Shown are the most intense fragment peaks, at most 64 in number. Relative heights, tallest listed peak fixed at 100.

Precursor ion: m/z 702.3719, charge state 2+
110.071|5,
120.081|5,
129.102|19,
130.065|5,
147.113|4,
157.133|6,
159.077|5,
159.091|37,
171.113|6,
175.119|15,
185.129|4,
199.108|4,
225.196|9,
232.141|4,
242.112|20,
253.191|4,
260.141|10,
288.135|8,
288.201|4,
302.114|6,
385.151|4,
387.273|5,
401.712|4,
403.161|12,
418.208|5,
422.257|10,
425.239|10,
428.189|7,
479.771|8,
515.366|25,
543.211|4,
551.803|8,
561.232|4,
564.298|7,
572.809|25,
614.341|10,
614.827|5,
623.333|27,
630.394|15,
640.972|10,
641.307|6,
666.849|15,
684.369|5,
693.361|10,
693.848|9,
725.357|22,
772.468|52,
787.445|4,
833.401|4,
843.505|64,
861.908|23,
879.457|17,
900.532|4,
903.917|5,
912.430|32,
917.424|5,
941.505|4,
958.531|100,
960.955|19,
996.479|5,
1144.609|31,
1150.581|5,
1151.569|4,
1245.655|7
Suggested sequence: ASTWDAAADKVIR, almost certain, 99%
Precursor mass error: +6.2 ppm
Intensity explained: 66%
Bonds covered: 11 of 12
Species: Akkermansia muciniphila
Order taken from the database: none
Peak assignments:
159.077	b2
159.091	imm W
175.119	y1
242.112	b3-H2O
260.141	internal-TW-CO
288.135	internal-TW
288.201	y2
302.114	internal-WD
385.151	internal-TWD-H2O
387.273	y3
403.161	internal-TWD
422.257	y8²⁺
428.189	b4-H2O
479.771	y9²⁺
515.366	y4
561.232	b5
564.298	y10-NH3²⁺
572.809	y10²⁺
623.333	y11²⁺
630.394	y5
666.849	y12²⁺
693.361	p-H2O²⁺
693.848	p-NH3²⁺
772.468	y7
843.505	y8
941.505	y9-NH3
958.531	y9
1144.609	y10
1245.655	y11

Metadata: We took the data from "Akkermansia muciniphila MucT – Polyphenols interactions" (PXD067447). The origin of the sample is Akkermansia muciniphila ATCC BAA-835. Sample details: strain: MucT (ATCC BAA-835); material: cells; medium: basal medium; treatment: vehicle control; time: 21 h. enzyme=trypsin. Instrument: Orbitrap Exploris 480, HCD.